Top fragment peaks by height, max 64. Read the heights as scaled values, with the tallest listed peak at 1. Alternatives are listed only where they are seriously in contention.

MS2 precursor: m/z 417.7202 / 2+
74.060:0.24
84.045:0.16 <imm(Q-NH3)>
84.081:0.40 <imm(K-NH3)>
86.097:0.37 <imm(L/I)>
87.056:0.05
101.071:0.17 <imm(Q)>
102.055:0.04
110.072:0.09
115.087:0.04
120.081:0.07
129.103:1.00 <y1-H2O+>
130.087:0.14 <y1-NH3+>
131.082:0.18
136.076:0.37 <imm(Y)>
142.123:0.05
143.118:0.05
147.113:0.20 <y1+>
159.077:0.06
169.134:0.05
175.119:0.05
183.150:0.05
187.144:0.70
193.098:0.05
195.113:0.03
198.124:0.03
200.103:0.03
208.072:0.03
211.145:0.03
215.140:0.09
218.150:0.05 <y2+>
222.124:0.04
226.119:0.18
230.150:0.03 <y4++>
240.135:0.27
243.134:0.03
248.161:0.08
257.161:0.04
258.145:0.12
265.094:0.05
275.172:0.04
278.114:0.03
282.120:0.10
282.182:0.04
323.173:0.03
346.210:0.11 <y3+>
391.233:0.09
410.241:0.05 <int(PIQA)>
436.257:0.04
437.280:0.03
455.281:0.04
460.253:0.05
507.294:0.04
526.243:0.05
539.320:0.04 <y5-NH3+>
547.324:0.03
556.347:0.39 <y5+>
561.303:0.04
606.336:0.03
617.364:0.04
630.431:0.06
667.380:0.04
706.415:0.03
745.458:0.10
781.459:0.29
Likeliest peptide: N(+0.98)YPIQAK
Confidence: 0.98
PTMs: deamidation on N1 | Elemental formula: C38H59N9O12 | Calculated mass: 833.4283 Da | Mass error: -3.0 ppm | Share of listed intensity explained: 46% | Bonds covered: 5 of 6 | Observed mass: 833.426 Da | Stretches of unproven order: N1-Y2

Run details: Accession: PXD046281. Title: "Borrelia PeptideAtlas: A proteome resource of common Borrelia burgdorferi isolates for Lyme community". Biological source: Borreliella burgdorferi.